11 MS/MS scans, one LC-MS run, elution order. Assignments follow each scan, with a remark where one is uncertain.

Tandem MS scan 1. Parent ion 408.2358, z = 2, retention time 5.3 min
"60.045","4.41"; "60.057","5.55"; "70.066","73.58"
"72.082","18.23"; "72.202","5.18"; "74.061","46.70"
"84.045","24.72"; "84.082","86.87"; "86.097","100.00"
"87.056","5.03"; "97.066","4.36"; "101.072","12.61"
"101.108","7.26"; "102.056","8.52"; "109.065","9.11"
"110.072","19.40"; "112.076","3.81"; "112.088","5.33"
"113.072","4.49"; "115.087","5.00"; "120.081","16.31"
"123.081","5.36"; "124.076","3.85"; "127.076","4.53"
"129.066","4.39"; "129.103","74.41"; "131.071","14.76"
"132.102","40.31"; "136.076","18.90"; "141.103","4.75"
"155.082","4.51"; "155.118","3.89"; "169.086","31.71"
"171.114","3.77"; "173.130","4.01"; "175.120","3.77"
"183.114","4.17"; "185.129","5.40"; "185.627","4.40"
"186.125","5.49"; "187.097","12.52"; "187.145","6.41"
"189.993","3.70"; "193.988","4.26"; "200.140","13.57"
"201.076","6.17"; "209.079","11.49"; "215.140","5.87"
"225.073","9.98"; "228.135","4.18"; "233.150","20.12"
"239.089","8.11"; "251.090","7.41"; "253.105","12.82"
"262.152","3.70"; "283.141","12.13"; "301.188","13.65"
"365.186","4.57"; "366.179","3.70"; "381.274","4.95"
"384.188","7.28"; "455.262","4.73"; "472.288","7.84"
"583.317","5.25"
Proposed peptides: {"KATPGQTL": "fairly high, 85%"}
Chemical formula: C35H62N10O12; Calculated monoisotopic mass: 814.4549 Da; Precursor mass error: +2.7 ppm; Source protein: Putative General secretion pathway protein D (NITMOv2_3369, A0A0K2GFN2); Precursor neutral mass: 814.457 Da
Peak annotations: Imm-P 70.066, Imm-T 74.061, Imm-Q-NH3 84.045, Imm-K-NH3 84.082, Imm-L/I 86.097, Imm-Q 101.072, a1 101.108, y1 132.102, b2-NH3 183.114, b2 200.140, y2-H2O 215.140, b5²⁺ 228.135, y2 233.150, int(PGQ) 283.141, b3 301.188, int(TPGQ) 384.188, b5 455.262, b6 583.317

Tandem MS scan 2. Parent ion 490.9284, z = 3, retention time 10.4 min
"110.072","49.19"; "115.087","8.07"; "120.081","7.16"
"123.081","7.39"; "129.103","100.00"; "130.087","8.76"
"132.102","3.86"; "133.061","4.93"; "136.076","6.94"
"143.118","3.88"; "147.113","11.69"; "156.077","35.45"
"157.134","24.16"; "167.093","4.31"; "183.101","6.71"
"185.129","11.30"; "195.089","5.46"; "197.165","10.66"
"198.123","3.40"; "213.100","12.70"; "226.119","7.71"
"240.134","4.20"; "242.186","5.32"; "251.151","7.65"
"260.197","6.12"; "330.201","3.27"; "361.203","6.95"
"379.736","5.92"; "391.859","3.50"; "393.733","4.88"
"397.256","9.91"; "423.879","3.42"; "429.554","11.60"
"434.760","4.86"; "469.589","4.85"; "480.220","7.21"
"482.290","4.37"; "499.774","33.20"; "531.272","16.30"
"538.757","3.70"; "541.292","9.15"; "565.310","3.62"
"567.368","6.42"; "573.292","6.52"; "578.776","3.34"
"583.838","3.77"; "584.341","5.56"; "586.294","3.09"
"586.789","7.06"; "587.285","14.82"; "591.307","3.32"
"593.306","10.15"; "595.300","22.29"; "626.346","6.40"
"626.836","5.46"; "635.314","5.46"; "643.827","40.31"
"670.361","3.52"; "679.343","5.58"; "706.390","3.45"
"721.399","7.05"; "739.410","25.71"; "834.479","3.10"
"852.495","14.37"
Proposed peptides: {"LAPQSGRESREQL": "fairly high, 90%"}
Chemical formula: C60H103N21O22; Calculated monoisotopic mass: 1469.7587 Da; Precursor mass error: +3.2 ppm; Source protein: YtxH domain-containing protein (NITMOv2_3430, A0A0K2GGS7); Precursor neutral mass: 1469.763 Da
Peak annotations: y1 132.102, a2 157.134, b2 185.129, y11³⁺ 429.554, y9²⁺ 531.272, y10-H2O²⁺ 586.294, y10-NH3²⁺ 586.789, y10²⁺ 595.300, y11-NH3²⁺ 635.314, y11²⁺ 643.827, y12²⁺ 679.343

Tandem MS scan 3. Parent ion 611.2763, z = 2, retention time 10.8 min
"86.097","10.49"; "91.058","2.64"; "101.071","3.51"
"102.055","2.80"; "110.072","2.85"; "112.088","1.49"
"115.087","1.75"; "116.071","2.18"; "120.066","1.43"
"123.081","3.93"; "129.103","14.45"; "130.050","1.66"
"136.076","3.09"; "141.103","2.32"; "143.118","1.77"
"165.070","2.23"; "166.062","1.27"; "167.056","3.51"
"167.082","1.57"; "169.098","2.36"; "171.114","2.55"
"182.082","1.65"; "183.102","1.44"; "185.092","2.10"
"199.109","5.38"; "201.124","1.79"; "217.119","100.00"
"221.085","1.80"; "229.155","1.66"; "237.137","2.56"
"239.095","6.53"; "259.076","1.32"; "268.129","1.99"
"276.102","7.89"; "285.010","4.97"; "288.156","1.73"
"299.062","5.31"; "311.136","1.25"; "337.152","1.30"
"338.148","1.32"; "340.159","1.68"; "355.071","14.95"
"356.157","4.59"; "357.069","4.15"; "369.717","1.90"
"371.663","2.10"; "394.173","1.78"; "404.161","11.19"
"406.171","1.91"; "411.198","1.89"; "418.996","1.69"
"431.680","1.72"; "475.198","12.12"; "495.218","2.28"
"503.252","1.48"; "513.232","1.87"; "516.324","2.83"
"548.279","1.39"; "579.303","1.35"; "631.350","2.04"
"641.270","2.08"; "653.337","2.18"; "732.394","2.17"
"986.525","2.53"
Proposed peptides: unidentified
Precursor neutral mass: 1220.538 Da

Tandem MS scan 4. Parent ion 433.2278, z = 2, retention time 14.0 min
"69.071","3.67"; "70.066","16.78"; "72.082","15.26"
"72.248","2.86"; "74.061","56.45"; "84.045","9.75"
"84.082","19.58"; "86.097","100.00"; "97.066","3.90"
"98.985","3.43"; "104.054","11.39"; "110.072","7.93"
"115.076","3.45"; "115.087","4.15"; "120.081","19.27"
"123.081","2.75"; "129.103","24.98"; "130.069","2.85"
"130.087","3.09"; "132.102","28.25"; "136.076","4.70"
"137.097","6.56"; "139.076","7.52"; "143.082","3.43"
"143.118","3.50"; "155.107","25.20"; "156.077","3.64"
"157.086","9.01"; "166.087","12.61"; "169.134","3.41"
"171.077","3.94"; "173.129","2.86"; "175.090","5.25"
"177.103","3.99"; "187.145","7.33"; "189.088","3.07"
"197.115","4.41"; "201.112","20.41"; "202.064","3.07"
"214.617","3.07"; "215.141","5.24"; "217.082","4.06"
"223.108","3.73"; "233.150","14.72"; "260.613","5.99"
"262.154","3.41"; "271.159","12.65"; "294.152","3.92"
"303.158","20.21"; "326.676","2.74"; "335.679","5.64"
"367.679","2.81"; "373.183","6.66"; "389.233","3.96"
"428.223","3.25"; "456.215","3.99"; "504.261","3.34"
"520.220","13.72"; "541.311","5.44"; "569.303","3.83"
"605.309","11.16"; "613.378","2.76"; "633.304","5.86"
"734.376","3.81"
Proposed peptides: {"TDRM[+15.9949]ITL": "medium, 80%"}
Precursor neutral mass: 864.441 Da
Peak annotations: a1 74.061, Imm-L/I 86.097, Imm-M 104.054, y1 132.102, a2 189.088, y2-H2O 215.141, b2 217.082, y2 233.150, b4²⁺ 260.613, b6²⁺ 367.679, b3 373.183, b4 520.220, b5-CH4SO 569.303, a5 605.309, b5 633.304

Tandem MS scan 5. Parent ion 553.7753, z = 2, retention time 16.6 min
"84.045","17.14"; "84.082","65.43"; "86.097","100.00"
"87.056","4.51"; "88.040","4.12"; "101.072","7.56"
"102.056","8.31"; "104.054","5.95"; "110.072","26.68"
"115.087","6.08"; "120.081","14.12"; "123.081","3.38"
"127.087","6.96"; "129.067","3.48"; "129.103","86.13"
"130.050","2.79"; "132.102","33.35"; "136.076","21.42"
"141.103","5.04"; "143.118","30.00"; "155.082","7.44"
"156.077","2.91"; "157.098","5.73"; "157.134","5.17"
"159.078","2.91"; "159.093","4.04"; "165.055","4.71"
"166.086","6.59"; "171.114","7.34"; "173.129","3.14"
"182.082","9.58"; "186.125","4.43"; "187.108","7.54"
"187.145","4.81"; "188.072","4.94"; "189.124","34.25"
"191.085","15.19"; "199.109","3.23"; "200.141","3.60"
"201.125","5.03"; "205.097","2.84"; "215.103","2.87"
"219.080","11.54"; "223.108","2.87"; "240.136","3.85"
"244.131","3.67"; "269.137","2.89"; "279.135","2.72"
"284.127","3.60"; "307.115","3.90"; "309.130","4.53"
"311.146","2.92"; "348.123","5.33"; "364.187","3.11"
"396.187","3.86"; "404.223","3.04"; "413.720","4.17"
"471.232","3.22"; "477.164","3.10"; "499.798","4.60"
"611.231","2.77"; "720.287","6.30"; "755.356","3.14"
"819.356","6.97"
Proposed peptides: {"M[+15.9949]AEEKDVVGL": "fairly high, 95%"}
Chemical formula: C46H79N11O18S; Calculated monoisotopic mass: 1105.5325 Da; Precursor mass error: +3.2 ppm; Source protein: Iron-sulfur cluster insertion protein ErpA 2 (erpA, A0A0K2GHP6); Precursor neutral mass: 1105.536 Da
Peak annotations: Imm-E-H2O 84.045, Imm-K-NH3 84.082, Imm-L/I 86.097, Imm-D 88.040, Imm-E 102.056, Imm-M 104.054, y1 132.102, b2-CH4SO 155.082, y2-H2O 171.114, y2 189.124, a2 191.085, b2 219.080, b3-CH4SO 284.127, b3 348.123, b4 477.164, b6 720.287, b7-CH4SO 755.356, b7 819.356

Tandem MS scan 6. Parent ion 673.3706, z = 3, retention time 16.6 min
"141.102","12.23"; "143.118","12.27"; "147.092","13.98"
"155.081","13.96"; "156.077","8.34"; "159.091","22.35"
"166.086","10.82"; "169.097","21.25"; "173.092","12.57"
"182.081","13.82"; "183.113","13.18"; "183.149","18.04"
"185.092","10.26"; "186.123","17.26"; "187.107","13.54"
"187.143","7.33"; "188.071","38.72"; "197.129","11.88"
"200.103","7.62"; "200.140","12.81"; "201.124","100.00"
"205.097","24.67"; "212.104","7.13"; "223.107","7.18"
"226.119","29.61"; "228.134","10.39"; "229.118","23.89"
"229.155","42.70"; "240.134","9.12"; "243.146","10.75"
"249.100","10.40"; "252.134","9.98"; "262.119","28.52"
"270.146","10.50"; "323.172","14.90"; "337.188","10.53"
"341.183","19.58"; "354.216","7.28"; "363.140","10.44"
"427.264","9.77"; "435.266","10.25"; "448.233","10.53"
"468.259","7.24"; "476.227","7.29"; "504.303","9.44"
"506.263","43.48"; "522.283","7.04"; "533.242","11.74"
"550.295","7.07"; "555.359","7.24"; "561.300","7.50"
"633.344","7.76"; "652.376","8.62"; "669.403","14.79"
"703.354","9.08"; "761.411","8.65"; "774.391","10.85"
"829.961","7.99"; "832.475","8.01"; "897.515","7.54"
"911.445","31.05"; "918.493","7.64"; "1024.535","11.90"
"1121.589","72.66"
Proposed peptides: {"DLNKKQAVPLHREQVGW": "fairly high, 90%"}
Chemical formula: C90H144N28O25; Calculated monoisotopic mass: 2017.0857 Da; Precursor mass error: +2.1 ppm; Precursor neutral mass: 2017.090 Da
Peak annotations: Imm-W 159.091, a2 201.124, y1 205.097, b2 229.118, y2 262.119, int(KQAV) 427.264, int(PLHR) 504.303, y9²⁺ 561.300, int(PLHRE) 633.344, int(PLHREQ) 761.411, y6 774.391, y14-NH3²⁺ 829.961, b8 897.515, y7 911.445, y8 1024.535, y9 1121.589

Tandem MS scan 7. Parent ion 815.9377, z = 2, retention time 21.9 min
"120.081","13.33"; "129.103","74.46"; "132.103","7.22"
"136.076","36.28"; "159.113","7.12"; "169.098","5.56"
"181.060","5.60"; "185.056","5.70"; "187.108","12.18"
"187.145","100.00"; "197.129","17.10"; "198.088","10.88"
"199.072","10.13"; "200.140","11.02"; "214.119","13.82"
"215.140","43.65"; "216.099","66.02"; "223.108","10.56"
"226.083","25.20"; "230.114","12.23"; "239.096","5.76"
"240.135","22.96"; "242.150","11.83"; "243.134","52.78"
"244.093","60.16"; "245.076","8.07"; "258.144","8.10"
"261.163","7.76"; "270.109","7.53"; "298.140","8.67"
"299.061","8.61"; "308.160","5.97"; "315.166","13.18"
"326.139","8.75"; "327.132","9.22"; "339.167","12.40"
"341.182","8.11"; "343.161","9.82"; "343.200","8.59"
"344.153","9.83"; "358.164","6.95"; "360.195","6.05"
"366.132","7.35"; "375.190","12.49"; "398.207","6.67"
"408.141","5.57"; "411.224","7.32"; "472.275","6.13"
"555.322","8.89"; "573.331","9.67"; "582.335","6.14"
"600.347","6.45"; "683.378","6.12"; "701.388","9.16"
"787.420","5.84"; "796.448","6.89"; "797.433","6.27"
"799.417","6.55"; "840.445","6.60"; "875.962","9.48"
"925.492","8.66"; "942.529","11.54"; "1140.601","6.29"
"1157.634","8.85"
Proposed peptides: {"TLEKTQLQSQVNEL": "high, 99%"}
Chemical formula: C69H119N19O26; Calculated monoisotopic mass: 1629.8574 Da; Precursor mass error: +2.1 ppm; Source protein: Putative Murein lipoprotein (Modular protein) (NITMOv2_2049, A0A0K2GBY7); Precursor neutral mass: 1629.861 Da
Peak annotations: y1 132.103, a2 187.145, b2-H2O 197.129, b2 215.140, y2-H2O 243.134, int(SQV) 315.166, int(VNE) 343.161, int(TQL) 343.200, y3-NH3 358.164, y3 375.190, b4 472.275, b5-H2O 555.322, b5 573.331, b6-H2O 683.378, b6 701.388, b7-H2O 796.448, b7-NH3 797.433, b8-NH3 925.492, b8 942.529, b10-NH3 1140.601, b10 1157.634

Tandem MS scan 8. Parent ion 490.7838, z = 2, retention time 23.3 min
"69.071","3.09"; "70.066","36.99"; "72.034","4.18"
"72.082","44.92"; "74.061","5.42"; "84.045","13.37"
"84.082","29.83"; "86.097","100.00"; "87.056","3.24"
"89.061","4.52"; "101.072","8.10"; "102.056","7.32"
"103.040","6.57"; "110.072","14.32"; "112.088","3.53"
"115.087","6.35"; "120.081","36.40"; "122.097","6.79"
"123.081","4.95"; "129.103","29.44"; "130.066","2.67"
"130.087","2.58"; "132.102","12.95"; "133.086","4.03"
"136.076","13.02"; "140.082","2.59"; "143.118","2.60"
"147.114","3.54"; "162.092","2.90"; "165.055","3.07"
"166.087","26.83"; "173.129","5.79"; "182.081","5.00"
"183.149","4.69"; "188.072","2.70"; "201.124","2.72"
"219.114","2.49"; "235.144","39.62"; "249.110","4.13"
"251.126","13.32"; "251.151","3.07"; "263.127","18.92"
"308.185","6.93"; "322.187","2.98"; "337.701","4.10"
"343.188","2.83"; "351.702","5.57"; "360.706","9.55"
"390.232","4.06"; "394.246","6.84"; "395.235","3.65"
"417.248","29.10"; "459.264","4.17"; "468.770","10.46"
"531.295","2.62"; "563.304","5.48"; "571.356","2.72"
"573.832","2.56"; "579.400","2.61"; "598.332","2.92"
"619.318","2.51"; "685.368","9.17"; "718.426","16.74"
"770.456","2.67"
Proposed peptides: not identified
Precursor neutral mass: 979.553 Da

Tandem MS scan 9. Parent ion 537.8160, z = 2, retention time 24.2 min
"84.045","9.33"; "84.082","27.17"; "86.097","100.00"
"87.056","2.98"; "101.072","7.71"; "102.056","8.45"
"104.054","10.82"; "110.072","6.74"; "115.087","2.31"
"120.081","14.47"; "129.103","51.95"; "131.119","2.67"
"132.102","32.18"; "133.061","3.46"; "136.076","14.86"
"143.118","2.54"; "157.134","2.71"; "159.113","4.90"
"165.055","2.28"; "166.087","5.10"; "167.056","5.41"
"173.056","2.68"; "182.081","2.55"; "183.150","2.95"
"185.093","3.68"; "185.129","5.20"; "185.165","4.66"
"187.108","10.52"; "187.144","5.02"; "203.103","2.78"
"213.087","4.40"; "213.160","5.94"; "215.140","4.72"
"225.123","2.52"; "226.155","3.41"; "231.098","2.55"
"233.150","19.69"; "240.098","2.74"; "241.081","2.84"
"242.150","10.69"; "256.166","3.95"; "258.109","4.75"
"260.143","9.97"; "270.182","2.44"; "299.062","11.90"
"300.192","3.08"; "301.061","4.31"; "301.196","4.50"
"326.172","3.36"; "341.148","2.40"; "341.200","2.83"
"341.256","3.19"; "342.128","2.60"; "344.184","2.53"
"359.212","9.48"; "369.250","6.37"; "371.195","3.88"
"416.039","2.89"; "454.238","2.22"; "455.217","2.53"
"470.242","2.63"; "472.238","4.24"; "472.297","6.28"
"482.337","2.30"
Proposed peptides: {"MKVILQETL": "medium, 80%"}
Precursor neutral mass: 1073.617 Da
Peak annotations: Imm-E-H2O 84.045, Imm-K-NH3 84.082, Imm-L/I 86.097, Imm-Q 101.072, Imm-E 102.056, Imm-M 104.054, y1 132.102, y2-H2O 215.140, y2 233.150, b2 260.143, b3-H2O 341.200, int(KVI) 341.256, y3-H2O 344.184, b3 359.212, int(LQE) 371.195, y4-H2O 472.238, b4 472.297

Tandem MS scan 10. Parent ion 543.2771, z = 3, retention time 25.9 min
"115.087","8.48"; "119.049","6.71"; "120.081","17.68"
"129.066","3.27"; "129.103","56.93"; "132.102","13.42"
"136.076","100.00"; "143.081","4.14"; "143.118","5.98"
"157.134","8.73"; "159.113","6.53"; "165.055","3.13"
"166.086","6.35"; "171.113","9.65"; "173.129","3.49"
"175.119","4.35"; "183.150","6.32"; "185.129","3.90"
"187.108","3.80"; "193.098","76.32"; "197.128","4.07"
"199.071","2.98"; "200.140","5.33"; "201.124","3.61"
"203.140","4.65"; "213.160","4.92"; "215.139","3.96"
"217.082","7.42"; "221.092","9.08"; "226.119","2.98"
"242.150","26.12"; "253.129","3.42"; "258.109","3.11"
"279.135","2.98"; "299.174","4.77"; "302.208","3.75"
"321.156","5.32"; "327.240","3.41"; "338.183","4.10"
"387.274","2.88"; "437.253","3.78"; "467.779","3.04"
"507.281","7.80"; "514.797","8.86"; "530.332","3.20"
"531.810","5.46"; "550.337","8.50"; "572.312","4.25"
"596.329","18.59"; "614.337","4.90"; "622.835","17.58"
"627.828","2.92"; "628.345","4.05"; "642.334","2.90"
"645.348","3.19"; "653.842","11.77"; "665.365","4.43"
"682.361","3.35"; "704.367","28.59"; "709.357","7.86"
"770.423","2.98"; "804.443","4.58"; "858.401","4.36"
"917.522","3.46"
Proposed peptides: {"GYTDEQIRDIVRY": "high, 99%"}
Chemical formula: C71H110N20O24; Calculated monoisotopic mass: 1626.8002 Da; Precursor mass error: +5.7 ppm; Source protein: Vitamin B12-dependent ribonucleotide reductase (nrdJ, A0A0K2GCN6); Precursor neutral mass: 1626.809 Da
Peak annotations: Imm-Y 136.076, a2 193.098, int(TD-H2O) 199.071, int(IV) 213.160, int(TD) 217.082, b2 221.092, int(QI) 242.150, int(EQ) 258.109, y2-NH3 321.156, y2 338.183, y3 437.253, y7²⁺ 467.779, y8²⁺ 531.810, y4 550.337, y9²⁺ 596.329, y10²⁺ 653.842, y5 665.365, y11²⁺ 704.367, y6-NH3 804.443, y7-NH3 917.522

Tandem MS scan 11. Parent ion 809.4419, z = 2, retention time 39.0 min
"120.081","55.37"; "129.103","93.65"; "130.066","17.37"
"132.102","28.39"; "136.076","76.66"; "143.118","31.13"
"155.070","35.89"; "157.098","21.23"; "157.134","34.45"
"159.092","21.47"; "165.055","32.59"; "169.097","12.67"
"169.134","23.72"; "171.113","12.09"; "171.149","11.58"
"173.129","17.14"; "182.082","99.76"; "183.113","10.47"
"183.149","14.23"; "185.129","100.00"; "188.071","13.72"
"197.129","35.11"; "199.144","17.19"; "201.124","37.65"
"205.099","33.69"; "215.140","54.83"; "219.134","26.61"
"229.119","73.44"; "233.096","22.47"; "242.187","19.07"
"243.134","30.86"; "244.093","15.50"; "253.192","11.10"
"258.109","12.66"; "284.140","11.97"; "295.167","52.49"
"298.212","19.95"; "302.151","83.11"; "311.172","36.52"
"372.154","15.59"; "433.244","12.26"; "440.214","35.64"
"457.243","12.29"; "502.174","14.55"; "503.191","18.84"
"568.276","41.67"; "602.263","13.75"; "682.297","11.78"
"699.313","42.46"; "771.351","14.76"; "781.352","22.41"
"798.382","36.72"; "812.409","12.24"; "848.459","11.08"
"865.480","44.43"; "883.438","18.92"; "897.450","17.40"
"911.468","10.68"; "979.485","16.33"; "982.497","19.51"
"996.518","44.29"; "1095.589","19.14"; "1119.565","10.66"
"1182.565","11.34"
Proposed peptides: no confident match
Precursor neutral mass: 1616.869 Da

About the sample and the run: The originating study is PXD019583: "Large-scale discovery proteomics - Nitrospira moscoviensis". The origin of the sample is Nitrospira moscoviensis. Sample details: strain: M-1; genome: NZ_CP011801.1; material: cells; medium: NOB mineral salts medium with nitrite; setting: membrane bioreactor, steady state; extract: membrane protein fraction (DDM solubilised). Proteins were cut into peptides with chymotrypsin. Source instrument: Q Exactive.